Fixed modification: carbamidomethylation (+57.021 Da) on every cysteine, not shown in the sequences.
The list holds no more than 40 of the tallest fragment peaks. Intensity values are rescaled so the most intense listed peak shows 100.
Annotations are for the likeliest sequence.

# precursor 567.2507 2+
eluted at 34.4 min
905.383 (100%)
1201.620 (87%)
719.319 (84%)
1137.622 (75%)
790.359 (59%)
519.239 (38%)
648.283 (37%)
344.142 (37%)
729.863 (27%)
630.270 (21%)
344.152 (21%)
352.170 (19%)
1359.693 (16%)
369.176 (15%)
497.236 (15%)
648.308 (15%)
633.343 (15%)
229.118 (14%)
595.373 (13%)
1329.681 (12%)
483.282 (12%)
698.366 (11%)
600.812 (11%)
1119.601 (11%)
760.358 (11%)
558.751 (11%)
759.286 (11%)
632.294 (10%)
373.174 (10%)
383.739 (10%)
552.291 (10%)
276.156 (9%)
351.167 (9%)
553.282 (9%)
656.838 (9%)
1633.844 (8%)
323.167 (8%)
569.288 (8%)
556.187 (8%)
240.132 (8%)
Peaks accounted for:
276.16	y2
519.24	y4
648.28	y5
719.32	y6
790.36	y7
905.38	y8
229.12	b2
344.14	b3
373.17	y3-NH3
630.27	y5-H2O
Peptide matches:
1. DLDAAEENEK - 99%
Calculated monoisotopic mass: 1132.4884 Da
Precursor mass error: -1.4 ppm
Source protein: Glucosidase 2 subunit beta (gtb1, Q9USH8)
Organism: Schizosaccharomyces pombe
Measured neutral mass: 1132.487 Da
Stretches of unproven order: D1-L2, E7-N8, E9-K10

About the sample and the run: Organism: Schizosaccharomyces pombe 927. Digestion enzyme: trypsin. For these measurements the instrument was timsTOF Pro.